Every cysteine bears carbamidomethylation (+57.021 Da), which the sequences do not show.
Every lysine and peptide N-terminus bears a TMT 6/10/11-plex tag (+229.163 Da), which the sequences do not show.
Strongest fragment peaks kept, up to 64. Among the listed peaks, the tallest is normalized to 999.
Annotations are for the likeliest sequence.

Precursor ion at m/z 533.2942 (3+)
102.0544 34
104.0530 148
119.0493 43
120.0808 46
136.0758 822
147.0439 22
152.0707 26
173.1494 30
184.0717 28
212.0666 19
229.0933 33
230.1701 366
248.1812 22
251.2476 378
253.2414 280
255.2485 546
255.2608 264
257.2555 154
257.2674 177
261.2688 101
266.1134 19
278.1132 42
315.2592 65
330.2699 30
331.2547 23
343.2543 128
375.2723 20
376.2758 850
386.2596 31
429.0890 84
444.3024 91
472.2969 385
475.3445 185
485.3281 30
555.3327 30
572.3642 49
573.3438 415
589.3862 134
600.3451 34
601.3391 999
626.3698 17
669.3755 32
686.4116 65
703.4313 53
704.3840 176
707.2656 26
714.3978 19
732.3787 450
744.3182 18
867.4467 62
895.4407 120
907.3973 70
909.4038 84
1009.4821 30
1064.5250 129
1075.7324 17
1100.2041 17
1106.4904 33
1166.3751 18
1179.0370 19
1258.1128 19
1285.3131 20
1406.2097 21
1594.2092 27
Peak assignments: 376.2758 y_1 +K | 475.3445 y_2 +V | 589.3862 y_3 +N | 703.4313 y_4 +N | 343.2543 b_1 +L | 472.2969 b_2 +E | 601.3391 b_3 +E | 732.3787 b_4 +M | 895.4407 b_5 +Y | 1009.4821 b_6 +N | 572.3642 y_3-NH3 | 315.2592 a_1 | 444.3024 a_2 | 573.3438 a_3 | 704.3840 a_4 | 867.4467 a_5 | 229.0933 internal-NN | 278.1132 internal-YN | 102.0544 imm. E | 104.0530 imm. M | 136.0758 imm. Y | 230.1701 tag ion
Assignment: LEEMYNNVK
How sure: almost certain
Modified residues: only the fixed ones | Monoisotopic mass: 1596.8587 Da | Explained intensity: 65% | Backbone bonds with an ion: 8 of 8 | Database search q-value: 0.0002 | Protein match: Apolipoprotein A-Ib (A0A3Q2D4Y7) | Organism: Cyprinodon variegatus | Neutral mass: 1596.861 Da | Residues the ladder does not order: none

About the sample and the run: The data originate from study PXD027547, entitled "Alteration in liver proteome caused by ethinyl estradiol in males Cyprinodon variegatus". Sample origin: Cyprinodon variegatus. Enzymatic digestion was performed using trypsin. Instrument: LTQ Orbitrap Elite.